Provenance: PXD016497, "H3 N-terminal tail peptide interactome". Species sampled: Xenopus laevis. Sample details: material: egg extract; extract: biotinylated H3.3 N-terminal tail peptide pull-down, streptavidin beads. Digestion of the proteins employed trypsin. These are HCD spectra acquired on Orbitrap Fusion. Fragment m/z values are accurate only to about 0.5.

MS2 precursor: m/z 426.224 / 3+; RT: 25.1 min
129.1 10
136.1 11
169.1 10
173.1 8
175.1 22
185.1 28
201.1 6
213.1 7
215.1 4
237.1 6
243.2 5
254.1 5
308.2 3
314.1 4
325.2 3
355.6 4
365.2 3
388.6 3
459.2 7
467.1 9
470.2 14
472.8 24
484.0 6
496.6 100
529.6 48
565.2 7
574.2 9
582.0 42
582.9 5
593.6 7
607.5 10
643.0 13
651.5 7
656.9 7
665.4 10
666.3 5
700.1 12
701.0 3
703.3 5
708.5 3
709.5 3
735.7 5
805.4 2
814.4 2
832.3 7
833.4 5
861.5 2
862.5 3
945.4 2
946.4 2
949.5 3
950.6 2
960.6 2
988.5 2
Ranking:
#1 MSLIEEDGVKR (almost certain)
PTMs: none
Chemical formula: C53H93N15O19S
Theoretical neutral mass: 1275.6493 Da
Bonds covered: 5 of 10
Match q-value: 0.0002
Peak annotations: y1+ (175.1), b3-H2O+ (314.1), y4+ (459.2), y9++ (529.6), y5+ or b5+ (574.2), y7+ (832.3), y7+ iso1 (833.4), y8+ (945.4)